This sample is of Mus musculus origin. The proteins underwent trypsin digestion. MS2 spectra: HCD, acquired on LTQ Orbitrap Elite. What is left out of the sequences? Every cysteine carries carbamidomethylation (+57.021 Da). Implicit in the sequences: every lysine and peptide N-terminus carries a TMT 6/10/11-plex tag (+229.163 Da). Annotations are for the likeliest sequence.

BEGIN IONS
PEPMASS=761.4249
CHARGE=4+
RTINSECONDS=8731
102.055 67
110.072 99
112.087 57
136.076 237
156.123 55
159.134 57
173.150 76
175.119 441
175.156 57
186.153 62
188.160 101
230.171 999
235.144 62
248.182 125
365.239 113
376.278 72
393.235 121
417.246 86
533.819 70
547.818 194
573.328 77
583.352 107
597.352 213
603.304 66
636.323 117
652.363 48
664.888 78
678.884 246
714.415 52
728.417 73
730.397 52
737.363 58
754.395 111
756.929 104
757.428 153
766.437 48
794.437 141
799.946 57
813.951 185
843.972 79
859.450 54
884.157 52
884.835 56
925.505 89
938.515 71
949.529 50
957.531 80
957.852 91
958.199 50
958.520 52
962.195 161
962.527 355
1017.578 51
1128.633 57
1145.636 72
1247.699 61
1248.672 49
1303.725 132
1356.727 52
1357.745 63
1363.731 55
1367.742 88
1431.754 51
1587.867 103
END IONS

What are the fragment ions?
y1	175.12
y3	417.25
y5	603.30
y9 2+	573.33
y11	1303.73
y11 2+	652.36
y14	1587.87
y14 2+	794.44
y15 2+	843.97
y16 2+	925.51
y22 3+	884.16
b1	393.24
b4	636.32
b5	737.36
b6 2+	547.82
b7 2+	597.35
b8 2+	678.88
b9 2+	728.42
b10 2+	756.93
b11 2+	813.95
b14 2+	949.53
y9-NH3	1128.63
a1	365.24
immonium E	102.06
immonium R-NH3	112.09
immonium Y	136.08
intact tag	230.17
b10 2+ 13C	757.43

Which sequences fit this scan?
YGGETKVYVGNLGTGAGKGELER (confident)

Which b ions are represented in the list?
b1, b4, b5, b6, b7, b8, b9, b10, b11 and b14.

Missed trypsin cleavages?
The peptide has 2, after K6 and K18.